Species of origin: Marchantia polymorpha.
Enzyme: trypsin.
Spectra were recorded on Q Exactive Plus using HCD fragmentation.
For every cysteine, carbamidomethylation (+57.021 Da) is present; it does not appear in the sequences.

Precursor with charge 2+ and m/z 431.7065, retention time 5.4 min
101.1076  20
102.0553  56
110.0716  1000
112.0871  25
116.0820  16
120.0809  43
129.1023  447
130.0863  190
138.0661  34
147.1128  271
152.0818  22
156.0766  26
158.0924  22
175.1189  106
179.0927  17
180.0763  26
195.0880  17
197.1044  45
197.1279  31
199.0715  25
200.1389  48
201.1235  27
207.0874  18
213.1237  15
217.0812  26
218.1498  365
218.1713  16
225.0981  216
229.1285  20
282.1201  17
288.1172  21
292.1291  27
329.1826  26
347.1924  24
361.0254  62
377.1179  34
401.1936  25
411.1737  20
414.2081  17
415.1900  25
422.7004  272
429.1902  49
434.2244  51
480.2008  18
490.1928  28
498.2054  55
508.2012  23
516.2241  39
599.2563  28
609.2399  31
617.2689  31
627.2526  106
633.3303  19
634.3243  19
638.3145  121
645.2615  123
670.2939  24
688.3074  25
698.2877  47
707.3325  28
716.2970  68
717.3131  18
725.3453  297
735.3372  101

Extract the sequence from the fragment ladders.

Precursor record: m/z 431.7065 | charge 2+ | neutral mass 861.398 Da.

We read the y series from the C-terminus, starting from water plus a proton (19.018):
y1 147.1128: +128.0950 = K
y2 218.1498: +71.0370 = A
y3 347.1924: +129.0426 = E
y4 434.2244: +87.0320 = S
y6 638.3145: +204.0901 = a gap that could be F + G
y7 725.3453: +87.0308 = S
What is left from the last y ion to MH+: 137.06 = H

The b ions, taken from the N-terminus, build up from a proton (1.007):
b2 225.0981: +224.0908 = a gap that could be H + S
b3 282.1201: +57.0220 = G
b4 429.1902: +147.0701 = F
b5 516.2241: +87.0339 = S
b6 645.2615: +129.0374 = E
b7 716.2970: +71.0355 = A
Taking water and the last b ion from MH+ leaves 128.10 = K

Matched peptide: HSGFSEAK. Calculated mass: 861.398 Da.

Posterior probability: 99%
Explained peaks: 101.1076 imm(K), 102.0553 imm(E), 110.0716 imm(H), 120.0809 imm(F), 129.1023 y1-H2O, 130.0863 y1-NH3, 147.1128 y1, 197.1044 a2, 199.0715 internal SE-H2O, 200.1389 y2-H2O, 201.1235 y2-NH3, 207.0874 b2-H2O, 217.0812 internal SE, 218.1498 y2, 225.0981 b2, 282.1201 b3, 288.1172 internal SEA, 292.1291 internal SGF, 329.1826 y3-H2O, 347.1924 y3, 401.1936 a4, 411.1737 b4-H2O, 422.7004 prec-H2O++, 429.1902 b4, 434.2244 y4, 498.2054 b5-H2O, 516.2241 b5, 617.2689 a6, 627.2526 b6-H2O, 638.3145 y6, 645.2615 b6, 688.3074 a7, 698.2877 b7-H2O, 707.3325 y7-H2O, 716.2970 b7, 725.3453 y7